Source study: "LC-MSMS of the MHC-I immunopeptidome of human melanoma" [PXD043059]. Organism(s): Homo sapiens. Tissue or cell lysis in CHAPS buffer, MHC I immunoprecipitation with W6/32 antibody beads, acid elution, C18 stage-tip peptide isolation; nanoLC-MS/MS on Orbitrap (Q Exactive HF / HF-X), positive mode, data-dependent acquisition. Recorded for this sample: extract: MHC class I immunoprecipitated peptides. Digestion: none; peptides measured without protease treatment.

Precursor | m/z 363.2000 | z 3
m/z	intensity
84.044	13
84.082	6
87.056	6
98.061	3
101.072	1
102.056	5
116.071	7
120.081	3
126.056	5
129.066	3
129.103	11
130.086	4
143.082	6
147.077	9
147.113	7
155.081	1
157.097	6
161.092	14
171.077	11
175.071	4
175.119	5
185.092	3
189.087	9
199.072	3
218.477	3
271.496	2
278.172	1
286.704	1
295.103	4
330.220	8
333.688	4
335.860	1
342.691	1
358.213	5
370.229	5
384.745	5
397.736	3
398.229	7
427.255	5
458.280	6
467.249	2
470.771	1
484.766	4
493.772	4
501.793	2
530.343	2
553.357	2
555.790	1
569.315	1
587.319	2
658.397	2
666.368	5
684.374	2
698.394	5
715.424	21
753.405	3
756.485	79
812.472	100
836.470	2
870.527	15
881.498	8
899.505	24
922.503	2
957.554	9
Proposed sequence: TSSPGQRVQK
Confidence: 99%
Modifications: none
Elemental formula: C44H78N16O16
Calculated monoisotopic mass: 1086.5782 Da
Precursor mass error: +0.0 ppm
Intensity explained: 57%
Protein match: Tumor necrosis factor receptor superfamily member 14 (TNFRSF14, Q92956)
Position in protein: 143-152
Protein's organism: Homo sapiens
Residues the ladder does not order: R7-Q9
Assignments:
84.044,Q-NH3 immonium
84.082,K-NH3 immonium
101.072,Q immonium
129.103,y1-H2O
130.086,y1-NH3
147.077,SS-CO internal
147.113,y1
155.081,PG internal
157.097,SP-CO internal
161.092,a2
171.077,b2-H2O
175.071,SS internal
185.092,SP internal
189.087,b2
271.496,y7+++
358.213,y6++
398.229,y7-NH3++
484.766,y9-H2O++
493.772,y9++
530.343,y4
658.397,y5
666.368,PGQRVQ internal
698.394,y6-NH3
715.424,y6
812.472,y7
881.498,y8-H2O
899.505,y8